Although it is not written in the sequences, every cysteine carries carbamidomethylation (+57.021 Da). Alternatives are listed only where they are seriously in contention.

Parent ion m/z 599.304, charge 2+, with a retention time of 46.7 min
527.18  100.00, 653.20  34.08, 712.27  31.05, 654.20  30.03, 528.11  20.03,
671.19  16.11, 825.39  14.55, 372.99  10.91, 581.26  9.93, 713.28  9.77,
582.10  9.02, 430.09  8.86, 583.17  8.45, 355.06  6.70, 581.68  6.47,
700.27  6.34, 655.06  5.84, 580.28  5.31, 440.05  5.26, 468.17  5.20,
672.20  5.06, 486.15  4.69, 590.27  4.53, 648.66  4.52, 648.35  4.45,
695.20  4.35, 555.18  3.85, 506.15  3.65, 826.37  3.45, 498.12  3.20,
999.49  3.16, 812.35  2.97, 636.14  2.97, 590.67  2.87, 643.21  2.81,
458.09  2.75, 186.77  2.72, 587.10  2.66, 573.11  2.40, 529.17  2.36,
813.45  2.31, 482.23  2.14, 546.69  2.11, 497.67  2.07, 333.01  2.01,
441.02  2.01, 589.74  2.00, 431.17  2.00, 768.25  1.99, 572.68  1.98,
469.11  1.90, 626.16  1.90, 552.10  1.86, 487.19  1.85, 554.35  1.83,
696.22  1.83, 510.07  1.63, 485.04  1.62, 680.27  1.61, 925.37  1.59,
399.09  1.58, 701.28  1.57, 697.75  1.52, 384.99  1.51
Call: EGWLNAPPGTR - near certain, 99%
Calculated monoisotopic mass: 1196.5938 Da
Explained intensity: 69%
Observed mass: 1196.593 Da
Fragment ions: 333.01 (y3+) | 355.06 (b3-H2O+) | 372.99 (b3+) | 430.09 (y4+) | 431.17 (y4+ isotope) | 458.09 (a4+) | 468.17 (b4-H2O+) | 469.11 (b4-H2O+ isotope) | 486.15 (b4+) | 487.19 (b4+ isotope) | 506.15 (y9++) | 527.18 (y5+) | 528.11 (y5+ isotope) | 580.28 (y6-H2O+) | 581.26 (y6-NH3+) | 590.27 (prec-H2O++) | 643.21 (a6+) | 653.20 (b6-H2O+) | 671.19 (b6+) | 672.20 (b6+ isotope) | 695.20 (y7-NH3+) | 696.22 (y7-NH3+ isotope) | 712.27 (y7+) | 713.28 (y7+ isotope) | 768.25 (b7+) | 825.39 (y8+) | 826.37 (y8+ isotope)

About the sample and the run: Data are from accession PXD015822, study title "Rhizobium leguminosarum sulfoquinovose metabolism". The sample comes from Rhizobium cf. leguminosarum. Sample conditions: material: whole cell lysate; treatment: sulfoquinovose. Cleaved with trypsin. Note that the data were acquired on LTQ Orbitrap Elite with CID fragmentation. Fragment masses are of low resolution, good to about 0.5 m/z.